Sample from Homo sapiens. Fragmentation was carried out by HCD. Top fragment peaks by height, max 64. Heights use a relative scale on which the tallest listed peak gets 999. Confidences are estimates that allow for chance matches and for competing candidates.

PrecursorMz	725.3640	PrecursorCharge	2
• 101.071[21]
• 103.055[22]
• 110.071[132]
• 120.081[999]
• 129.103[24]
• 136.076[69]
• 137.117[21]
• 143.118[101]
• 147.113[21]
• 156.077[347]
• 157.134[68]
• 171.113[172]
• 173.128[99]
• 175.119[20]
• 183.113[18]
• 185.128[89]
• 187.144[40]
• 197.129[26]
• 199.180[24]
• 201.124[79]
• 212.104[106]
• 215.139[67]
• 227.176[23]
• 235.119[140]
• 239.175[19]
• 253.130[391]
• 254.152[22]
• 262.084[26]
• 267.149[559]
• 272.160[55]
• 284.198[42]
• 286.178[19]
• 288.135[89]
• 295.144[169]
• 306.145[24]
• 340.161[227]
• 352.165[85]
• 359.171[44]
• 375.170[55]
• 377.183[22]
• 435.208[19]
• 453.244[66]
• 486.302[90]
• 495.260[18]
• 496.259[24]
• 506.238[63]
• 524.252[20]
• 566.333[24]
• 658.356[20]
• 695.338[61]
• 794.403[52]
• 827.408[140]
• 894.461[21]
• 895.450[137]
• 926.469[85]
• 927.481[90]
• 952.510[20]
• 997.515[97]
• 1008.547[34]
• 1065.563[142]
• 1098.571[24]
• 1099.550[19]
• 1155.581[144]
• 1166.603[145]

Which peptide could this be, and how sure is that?
FFGTAVTC(cam)LLSPH, firm

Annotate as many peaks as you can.
m/z 110.071: immonium H
m/z 120.081: immonium F
m/z 143.118: AV-CO internal
m/z 156.077: y1
m/z 171.113: AV internal
m/z 173.128: VT-CO internal
m/z 183.113: VT-H2O internal
m/z 199.180: LL-CO internal
m/z 201.124: VT internal
m/z 227.176: LL internal
m/z 235.119: y2-H2O
m/z 253.130: y2
m/z 262.084: TC(cam) internal
m/z 267.149: a2
m/z 272.160: TAV internal
m/z 288.135: FGT-H2O internal
m/z 295.144: b2
m/z 306.145: FGT internal
m/z 340.161: y3
m/z 352.165: b3
m/z 375.170: TC(cam)L internal
m/z 377.183: FGTA internal
m/z 435.208: b4-H2O
m/z 453.244: y4
m/z 496.259: a5
m/z 506.238: b5-H2O
m/z 524.252: b5
m/z 566.333: y5
m/z 827.408: y7
m/z 926.469: y8
m/z 997.515: y9
m/z 1098.571: y10
m/z 1155.581: y11

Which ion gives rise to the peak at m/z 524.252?
m/z 524.252: b5, the first 5 residues (FFGTA), charge 1+.